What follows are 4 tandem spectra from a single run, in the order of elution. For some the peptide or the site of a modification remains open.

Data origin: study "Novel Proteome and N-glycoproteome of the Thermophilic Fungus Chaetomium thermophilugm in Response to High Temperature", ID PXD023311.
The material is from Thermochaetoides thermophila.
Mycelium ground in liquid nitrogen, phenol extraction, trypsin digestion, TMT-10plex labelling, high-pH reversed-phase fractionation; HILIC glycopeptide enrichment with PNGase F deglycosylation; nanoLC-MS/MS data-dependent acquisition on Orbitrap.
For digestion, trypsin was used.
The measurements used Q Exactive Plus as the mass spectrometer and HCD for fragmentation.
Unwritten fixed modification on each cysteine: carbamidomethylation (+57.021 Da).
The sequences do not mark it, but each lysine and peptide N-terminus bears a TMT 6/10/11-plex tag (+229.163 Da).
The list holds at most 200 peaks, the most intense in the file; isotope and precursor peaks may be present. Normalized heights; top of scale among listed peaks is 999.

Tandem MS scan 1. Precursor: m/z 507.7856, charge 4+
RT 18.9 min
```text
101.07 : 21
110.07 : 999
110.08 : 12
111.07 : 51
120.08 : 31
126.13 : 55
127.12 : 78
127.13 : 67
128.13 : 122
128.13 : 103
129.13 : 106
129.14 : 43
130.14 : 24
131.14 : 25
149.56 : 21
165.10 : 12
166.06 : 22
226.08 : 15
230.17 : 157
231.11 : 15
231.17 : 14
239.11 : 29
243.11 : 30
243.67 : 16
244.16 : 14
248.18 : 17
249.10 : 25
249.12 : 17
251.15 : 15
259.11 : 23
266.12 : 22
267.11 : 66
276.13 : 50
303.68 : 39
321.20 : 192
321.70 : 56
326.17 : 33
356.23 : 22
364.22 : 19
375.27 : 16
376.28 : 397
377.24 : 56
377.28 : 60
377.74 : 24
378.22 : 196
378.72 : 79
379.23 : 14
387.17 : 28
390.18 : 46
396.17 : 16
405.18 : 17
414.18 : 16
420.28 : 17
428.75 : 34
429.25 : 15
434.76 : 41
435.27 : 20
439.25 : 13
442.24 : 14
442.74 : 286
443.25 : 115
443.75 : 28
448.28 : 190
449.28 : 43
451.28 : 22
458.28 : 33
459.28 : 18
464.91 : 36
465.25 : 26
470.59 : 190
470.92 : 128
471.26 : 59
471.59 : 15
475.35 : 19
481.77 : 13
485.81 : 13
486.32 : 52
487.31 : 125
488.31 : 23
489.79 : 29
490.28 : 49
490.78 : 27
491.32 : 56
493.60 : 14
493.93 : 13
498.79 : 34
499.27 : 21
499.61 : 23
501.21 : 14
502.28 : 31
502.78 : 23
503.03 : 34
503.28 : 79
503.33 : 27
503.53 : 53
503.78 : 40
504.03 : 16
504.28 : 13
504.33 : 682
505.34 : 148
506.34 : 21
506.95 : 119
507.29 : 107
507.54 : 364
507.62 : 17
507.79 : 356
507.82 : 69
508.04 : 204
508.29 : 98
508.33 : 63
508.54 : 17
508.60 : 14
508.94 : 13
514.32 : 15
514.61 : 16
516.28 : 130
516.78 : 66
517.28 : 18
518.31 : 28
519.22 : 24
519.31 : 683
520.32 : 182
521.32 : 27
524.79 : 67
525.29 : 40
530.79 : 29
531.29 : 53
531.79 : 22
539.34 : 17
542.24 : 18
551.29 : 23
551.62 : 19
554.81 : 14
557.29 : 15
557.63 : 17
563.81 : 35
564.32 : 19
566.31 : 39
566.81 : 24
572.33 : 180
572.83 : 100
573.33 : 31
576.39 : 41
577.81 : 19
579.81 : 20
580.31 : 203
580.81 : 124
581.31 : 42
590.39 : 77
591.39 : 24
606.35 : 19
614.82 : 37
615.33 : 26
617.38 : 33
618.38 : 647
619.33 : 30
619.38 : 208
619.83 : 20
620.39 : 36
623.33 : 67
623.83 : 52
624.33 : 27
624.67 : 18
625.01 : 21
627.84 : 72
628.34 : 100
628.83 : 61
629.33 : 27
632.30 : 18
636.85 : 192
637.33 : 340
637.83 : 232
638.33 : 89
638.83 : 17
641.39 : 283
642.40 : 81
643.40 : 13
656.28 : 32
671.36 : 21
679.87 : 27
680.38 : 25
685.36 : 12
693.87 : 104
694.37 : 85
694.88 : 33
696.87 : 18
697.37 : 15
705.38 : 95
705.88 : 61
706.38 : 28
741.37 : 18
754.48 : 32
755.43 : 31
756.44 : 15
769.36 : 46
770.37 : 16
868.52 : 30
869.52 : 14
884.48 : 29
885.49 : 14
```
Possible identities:
#1 FAAVHEFQNLHQK via the M+1 peak [0.99]
Molecular formula: C88[13C]8H145N23[15N]2O23
Fragment annotation:
101.07,Q immonium
110.07,H immonium
111.07,H immonium iso1
120.08,F immonium
126.13,reporter ion
127.12,reporter ion
127.13,reporter ion
128.13,reporter ion
128.13,reporter ion
129.13,reporter ion
129.14,reporter ion
130.14,reporter ion
131.14,reporter ion
230.17,intact tag
231.17,intact tag iso1
239.11,internal-HE-28
243.11,internal-QN
244.16,y2-17^2
249.10,internal-HE-18
251.15,internal-LH
266.12,internal-HQ
267.11,internal-HE
276.13,internal-FQ
321.20,y3^2
321.70,y3^2 iso1
376.28,y1
377.24,b1
377.28,y1 iso1
378.22,b5^2
378.72,b5^2 iso1
379.23,b5^2 iso2
387.17,internal-EFQ-18
390.18,internal-FQN
396.17,internal-HEF-18
405.18,internal-EFQ
414.18,internal-HEF
420.28,a2
434.76,y5^2
435.27,y5^2 iso1
442.74,b6^2
443.25,b6^2 iso1
443.75,b6^2 iso2
448.28,b2
449.28,b2 iso1
470.59,y9^3
470.92,y9^3 iso1
471.26,y9^3 iso2
471.59,y9^3 iso3
486.32,y2-18
487.31,y2-17
488.31,y2-17 iso1
490.28,y6-17^2
490.78,y6-17^2 iso1
491.32,a3
498.79,y6^2
503.03,precursor-18^4
503.28,precursor-17^4
503.53,precursor-17^4 iso1
503.78,precursor-17^4 iso2
504.03,precursor-17^4 iso3
504.33,y2
505.34,y2 iso1
506.34,y2 iso2
507.54,precursor^4
507.79,precursor^4 iso1
508.04,precursor^4 iso2
508.29,precursor^4 iso3
516.28,b7^2
516.78,b7^2 iso1
517.28,b7^2 iso2
519.22,internal-EFQN
519.31,b3
520.32,b3 iso1
521.32,b3 iso2
542.24,internal-HEFQ
551.29,b12^3
551.62,b12^3 iso1
563.81,y7-17^2
564.32,y7-17^2 iso1
572.33,y7^2
572.83,y7^2 iso1
573.33,y7^2 iso2
580.31,b8^2
580.81,b8^2 iso1
581.31,b8^2 iso2
590.39,a4
591.39,a4 iso1
618.38,b4
619.38,b4 iso1
620.39,b4 iso2
627.84,y8-18^2
628.34,y8-17^2
636.85,y8^2
637.33,b9^2
637.83,b9^2 iso1
638.33,b9^2 iso2
638.83,b9^2 iso3
641.39,y3
642.40,y3 iso1
643.40,y3 iso2
685.36,b10-17^2
693.87,b10^2
694.37,b10^2 iso1
694.88,b10^2 iso2
696.87,y9-17^2
697.37,y9-17^2 iso1
705.38,y9^2
705.88,y9^2 iso1
706.38,y9^2 iso2
754.48,y4
868.52,y5
869.52,y5 iso1
884.48,b6
885.49,b6 iso1

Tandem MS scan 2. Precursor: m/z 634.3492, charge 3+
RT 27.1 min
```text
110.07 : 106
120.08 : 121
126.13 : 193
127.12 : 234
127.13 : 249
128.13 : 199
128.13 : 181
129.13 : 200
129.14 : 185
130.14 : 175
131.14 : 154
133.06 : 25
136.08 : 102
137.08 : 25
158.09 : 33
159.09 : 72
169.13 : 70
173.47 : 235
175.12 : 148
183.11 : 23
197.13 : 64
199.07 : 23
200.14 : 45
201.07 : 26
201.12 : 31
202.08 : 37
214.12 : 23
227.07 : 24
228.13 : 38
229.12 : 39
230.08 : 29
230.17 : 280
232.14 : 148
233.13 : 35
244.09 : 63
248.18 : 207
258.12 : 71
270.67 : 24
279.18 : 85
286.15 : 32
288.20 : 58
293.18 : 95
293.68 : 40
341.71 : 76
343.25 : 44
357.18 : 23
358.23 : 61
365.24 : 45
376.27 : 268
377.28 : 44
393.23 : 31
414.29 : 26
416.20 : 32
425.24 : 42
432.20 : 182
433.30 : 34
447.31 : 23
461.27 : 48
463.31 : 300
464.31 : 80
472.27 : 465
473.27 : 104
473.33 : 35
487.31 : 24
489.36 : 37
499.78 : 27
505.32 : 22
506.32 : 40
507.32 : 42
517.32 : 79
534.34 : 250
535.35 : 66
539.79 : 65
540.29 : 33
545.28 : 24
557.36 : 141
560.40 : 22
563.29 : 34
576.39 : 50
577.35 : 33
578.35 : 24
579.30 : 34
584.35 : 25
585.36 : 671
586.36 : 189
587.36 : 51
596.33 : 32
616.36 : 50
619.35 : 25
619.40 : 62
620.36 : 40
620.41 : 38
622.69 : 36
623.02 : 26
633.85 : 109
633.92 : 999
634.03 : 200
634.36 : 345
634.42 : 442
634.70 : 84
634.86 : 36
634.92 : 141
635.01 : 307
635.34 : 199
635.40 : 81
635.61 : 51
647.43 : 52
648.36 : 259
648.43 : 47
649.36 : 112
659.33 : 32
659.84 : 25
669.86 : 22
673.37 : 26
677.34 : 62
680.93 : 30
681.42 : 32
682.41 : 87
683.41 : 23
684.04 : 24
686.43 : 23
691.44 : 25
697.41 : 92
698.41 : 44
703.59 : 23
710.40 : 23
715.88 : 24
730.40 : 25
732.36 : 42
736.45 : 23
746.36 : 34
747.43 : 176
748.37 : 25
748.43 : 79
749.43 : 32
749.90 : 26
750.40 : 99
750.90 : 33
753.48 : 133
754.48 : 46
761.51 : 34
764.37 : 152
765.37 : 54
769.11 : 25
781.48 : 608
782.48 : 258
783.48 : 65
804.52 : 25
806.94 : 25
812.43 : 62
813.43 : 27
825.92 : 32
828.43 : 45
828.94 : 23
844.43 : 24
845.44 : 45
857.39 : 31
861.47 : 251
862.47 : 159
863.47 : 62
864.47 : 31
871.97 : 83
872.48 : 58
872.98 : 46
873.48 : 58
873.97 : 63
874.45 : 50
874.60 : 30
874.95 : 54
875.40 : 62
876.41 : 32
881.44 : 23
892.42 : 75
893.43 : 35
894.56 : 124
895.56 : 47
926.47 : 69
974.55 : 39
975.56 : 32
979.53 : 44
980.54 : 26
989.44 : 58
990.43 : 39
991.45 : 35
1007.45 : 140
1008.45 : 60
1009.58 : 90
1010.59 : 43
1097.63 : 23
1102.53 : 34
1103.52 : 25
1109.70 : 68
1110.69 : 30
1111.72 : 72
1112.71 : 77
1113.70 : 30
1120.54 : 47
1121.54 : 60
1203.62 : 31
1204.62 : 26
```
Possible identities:
#1 LSSMVNLNDYASK via the M+1 peak [0.99]
Molecular formula: C77[13C]8H140N18[15N]2O26S
Fragment annotation:
126.13,reporter ion
127.12,reporter ion
127.13,reporter ion
128.13,reporter ion
128.13,reporter ion
129.13,reporter ion
129.14,reporter ion
130.14,reporter ion
131.14,reporter ion
136.08,Y immonium
137.08,Y immonium iso1
230.17,intact tag
343.25,b1
376.27,y1
377.28,y1 iso1
463.31,y2
464.31,y2 iso1
517.32,b3
534.34,y3
535.35,y3 iso1
620.36,a4
648.36,b4
649.36,b4 iso1
697.41,y4
698.41,y4 iso1
747.43,b5
748.43,b5 iso1
812.43,y5
813.43,y5 iso1
861.47,b6
862.47,b6 iso1
863.47,b6 iso2
926.47,y6
974.55,b7
975.56,b7 iso1
1203.62,b9
1204.62,b9 iso1

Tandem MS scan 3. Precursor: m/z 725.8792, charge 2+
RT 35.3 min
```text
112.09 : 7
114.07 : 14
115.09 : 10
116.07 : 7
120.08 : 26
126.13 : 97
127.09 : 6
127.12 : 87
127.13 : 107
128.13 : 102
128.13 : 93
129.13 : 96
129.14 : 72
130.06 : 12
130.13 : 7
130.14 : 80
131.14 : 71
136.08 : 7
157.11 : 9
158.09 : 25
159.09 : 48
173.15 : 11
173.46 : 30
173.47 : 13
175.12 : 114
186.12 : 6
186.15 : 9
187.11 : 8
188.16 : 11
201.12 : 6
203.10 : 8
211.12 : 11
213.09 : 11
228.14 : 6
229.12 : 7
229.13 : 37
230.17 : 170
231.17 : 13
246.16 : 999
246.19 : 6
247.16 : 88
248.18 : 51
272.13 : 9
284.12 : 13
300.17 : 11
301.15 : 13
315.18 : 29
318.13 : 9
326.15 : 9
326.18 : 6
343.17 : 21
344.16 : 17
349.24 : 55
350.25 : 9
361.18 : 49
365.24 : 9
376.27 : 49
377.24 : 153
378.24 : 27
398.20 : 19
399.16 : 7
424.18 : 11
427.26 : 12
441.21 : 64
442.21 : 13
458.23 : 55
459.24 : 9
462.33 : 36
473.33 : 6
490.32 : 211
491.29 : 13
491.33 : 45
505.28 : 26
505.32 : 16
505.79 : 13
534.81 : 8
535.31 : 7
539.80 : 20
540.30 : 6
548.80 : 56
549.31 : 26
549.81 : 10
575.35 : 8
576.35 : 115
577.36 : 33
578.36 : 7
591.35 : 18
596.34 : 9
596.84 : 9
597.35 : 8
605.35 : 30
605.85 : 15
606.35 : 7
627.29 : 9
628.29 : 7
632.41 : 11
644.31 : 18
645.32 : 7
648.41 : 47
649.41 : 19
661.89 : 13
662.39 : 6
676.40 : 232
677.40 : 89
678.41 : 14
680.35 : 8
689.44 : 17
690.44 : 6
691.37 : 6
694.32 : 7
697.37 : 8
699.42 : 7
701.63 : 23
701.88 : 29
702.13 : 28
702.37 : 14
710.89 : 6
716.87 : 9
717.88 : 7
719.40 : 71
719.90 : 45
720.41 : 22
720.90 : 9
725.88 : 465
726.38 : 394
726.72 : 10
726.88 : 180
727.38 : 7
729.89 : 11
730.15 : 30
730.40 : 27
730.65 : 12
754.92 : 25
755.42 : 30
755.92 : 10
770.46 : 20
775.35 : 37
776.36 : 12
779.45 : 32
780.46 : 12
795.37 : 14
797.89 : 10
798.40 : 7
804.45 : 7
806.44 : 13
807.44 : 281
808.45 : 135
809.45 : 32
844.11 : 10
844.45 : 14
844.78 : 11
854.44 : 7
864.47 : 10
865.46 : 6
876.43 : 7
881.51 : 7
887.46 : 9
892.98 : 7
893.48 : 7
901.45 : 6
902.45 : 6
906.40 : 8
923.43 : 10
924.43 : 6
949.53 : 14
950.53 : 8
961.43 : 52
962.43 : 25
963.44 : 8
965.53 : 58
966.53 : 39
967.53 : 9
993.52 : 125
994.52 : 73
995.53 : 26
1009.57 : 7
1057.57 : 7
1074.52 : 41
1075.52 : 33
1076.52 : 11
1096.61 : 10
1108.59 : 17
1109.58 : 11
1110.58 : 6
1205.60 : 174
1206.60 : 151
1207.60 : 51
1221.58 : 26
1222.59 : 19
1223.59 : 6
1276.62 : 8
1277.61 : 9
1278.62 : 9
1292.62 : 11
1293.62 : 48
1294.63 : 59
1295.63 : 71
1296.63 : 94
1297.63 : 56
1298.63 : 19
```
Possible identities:
#1 FLWMWPN[+0.9840]AR [0.99]
Molecular formula: C68[13C]4H100N15[15N]O14S
Fragment annotation:
112.09,R-17 immonium
120.08,F immonium
126.13,reporter ion
127.12,reporter ion
127.13,reporter ion
128.13,reporter ion
128.13,reporter ion
129.13,reporter ion
129.14,reporter ion
130.13,reporter ion
130.14,reporter ion
131.14,reporter ion
157.11,y1-18
158.09,y1-17
159.09,W immonium
175.12,y1
213.09,internal-PN[+0.9840]
228.14,y2-18
229.13,y2-17
230.17,intact tag
231.17,intact tag iso1
246.16,y2
247.16,y2 iso1
284.12,internal-PN[+0.9840]A
300.17,internal-LW
318.13,internal-WM
343.17,y3-18
344.16,y3-17
349.24,a1
350.25,a1 iso1
361.18,y3
377.24,b1
378.24,b1 iso1
399.16,internal-WPN[+0.9840]
441.21,y4-17
442.21,y4-17 iso1
458.23,y4
459.24,y4 iso1
462.33,a2
490.32,b2
491.33,b2 iso1
627.29,y5-17
628.29,y5-17 iso1
644.31,y5
645.32,y5 iso1
648.41,a3
649.41,a3 iso1
676.40,b3
677.40,b3 iso1
678.41,b3 iso2
716.87,precursor-18^2
725.88,precursor^2
726.38,precursor^2 iso1
726.88,precursor^2 iso2
727.38,precursor^2 iso3
775.35,y6
776.36,y6 iso1
779.45,a4
780.46,a4 iso1
807.44,b4
808.45,b4 iso1
809.45,b4 iso2
961.43,y7
962.43,y7 iso1
963.44,y7 iso2
965.53,a5
966.53,a5 iso1
967.53,a5 iso2
993.52,b5
994.52,b5 iso1
995.53,b5 iso2
1074.52,y8
1075.52,y8 iso1
1076.52,y8 iso2
1205.60,b7
1206.60,b7 iso1
1207.60,b7 iso2

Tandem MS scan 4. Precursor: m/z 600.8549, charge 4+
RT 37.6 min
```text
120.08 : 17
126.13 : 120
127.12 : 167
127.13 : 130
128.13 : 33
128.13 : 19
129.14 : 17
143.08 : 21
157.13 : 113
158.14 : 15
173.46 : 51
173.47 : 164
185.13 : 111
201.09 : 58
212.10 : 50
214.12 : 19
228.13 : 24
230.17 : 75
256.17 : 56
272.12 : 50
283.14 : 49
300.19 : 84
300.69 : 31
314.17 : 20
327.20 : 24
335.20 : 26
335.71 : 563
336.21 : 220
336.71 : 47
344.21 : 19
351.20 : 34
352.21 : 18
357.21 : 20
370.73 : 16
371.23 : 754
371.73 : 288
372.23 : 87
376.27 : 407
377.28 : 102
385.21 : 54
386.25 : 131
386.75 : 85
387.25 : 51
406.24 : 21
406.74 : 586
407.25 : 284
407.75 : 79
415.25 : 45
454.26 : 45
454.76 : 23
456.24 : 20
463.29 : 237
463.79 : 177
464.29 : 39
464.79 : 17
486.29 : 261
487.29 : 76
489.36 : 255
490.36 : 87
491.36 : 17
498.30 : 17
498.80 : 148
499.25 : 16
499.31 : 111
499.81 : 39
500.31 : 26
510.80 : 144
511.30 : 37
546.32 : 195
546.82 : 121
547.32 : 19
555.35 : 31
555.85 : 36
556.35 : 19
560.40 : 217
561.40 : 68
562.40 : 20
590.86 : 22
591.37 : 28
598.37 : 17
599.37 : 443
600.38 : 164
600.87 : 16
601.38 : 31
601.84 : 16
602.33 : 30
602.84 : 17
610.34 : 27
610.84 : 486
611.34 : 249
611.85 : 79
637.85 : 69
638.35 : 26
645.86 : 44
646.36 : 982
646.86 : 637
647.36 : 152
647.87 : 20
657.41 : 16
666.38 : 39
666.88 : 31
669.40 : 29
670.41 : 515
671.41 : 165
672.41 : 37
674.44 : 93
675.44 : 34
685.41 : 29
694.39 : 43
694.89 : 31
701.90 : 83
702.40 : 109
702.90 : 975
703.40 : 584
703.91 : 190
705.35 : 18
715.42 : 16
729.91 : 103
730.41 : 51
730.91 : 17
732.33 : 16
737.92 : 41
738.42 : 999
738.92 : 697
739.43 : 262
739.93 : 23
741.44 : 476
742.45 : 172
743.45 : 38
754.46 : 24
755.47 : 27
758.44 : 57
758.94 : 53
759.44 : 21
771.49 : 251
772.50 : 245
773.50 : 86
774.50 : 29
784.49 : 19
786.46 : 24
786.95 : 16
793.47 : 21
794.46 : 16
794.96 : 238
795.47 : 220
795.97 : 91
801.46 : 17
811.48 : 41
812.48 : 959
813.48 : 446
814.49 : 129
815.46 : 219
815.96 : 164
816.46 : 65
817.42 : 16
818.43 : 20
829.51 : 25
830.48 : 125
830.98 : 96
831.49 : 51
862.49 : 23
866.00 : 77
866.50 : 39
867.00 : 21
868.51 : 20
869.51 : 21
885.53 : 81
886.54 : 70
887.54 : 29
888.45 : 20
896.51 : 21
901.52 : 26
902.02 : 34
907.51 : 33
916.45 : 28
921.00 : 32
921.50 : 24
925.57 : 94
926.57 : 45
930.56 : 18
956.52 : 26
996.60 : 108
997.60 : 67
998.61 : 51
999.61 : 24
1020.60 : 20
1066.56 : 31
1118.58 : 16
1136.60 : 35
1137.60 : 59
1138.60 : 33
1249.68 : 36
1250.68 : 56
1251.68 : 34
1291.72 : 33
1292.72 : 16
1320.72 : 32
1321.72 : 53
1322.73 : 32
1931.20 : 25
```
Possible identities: no peptide assigned